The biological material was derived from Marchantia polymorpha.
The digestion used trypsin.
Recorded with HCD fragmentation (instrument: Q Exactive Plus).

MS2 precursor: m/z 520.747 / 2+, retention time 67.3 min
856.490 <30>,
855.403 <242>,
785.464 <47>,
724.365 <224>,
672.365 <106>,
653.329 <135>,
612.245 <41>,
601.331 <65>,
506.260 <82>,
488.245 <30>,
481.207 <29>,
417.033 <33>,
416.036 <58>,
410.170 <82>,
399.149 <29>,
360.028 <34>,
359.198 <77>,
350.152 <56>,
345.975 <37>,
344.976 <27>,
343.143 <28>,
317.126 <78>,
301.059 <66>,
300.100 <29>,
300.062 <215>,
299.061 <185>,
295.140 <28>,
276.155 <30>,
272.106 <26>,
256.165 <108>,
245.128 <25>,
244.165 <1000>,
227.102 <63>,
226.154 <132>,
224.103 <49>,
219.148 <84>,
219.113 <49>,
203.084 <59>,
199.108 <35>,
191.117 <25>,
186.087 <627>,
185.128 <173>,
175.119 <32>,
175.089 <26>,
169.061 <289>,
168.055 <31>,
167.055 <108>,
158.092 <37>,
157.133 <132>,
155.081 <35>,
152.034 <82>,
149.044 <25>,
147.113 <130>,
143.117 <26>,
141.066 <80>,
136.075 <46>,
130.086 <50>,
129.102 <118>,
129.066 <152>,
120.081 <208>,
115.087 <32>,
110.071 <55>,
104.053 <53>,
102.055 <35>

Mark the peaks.
104.05 [immonium M]; 120.08 [immonium F]; 129.10 [y1-H2O]; 130.09 [y1-NH3]; 147.11 [y1]; 158.09 [a2]; 169.06 [b2-NH3]; 175.09 [int MA-CO]; 186.09 [b2]; 191.12 [int AF-CO]; 203.08 [int MA]; 219.11 [int AF]; 226.15 [y2-H2O]; 244.17 [y2]; 300.10 [b3-NH3]; 317.13 [b3]; 350.15 [int MAF]; 410.17 [int FFD]; 481.21 [int AFFD]; 488.25 [y4-H2O]; 506.26 [y4]; 653.33 [y5]; 724.37 [y6]; 855.40 [y7]

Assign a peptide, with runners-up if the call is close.
GQMAFFDPK
Estimated confidence: 99%
Other candidates: -

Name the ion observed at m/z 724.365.
You are looking at y6 at m/z 724.365, which corresponds to the last 6 residues (AFFDPK), charge 1+.

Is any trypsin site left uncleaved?
Count: 0.

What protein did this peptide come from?
sulfate adenylyltransferase (AXG93_2767s1070, A0A176VUX1), residues 435 to 443.

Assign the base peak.
m/z 244.165 represents y2, namely the last 2 residues (PK), charge 1+.